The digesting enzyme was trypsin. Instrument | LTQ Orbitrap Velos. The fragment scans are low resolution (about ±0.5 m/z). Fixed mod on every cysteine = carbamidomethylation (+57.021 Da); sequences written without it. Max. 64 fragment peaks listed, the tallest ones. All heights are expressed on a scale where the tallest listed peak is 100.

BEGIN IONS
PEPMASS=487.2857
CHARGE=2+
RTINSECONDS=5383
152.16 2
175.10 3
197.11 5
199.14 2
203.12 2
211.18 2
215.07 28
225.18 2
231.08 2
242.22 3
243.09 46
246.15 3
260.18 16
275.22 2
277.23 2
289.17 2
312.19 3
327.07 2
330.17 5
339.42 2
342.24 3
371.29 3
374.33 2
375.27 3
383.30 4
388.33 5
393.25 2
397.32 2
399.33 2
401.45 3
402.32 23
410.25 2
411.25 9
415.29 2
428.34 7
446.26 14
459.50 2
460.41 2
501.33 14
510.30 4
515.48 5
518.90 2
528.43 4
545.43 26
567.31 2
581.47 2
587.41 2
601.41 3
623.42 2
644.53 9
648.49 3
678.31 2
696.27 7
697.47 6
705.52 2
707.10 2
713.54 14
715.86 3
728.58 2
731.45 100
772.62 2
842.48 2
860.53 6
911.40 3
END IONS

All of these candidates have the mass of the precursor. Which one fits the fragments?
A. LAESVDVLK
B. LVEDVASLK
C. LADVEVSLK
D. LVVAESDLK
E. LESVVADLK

Result: E, LESVVADLK.

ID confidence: 0.99
Fragment ions:
731.45,y7
243.09,b2
215.07,a2
545.43,y5
260.18,y2
713.54,y7-18
446.26,y4
644.53,y6
411.25,b4-18
428.34,y4-18
860.53,y8
330.17,b3
510.30,b5-18
375.27,y3
242.22,y2-18
312.19,b3-18
842.48,y8-18
225.18,b2-18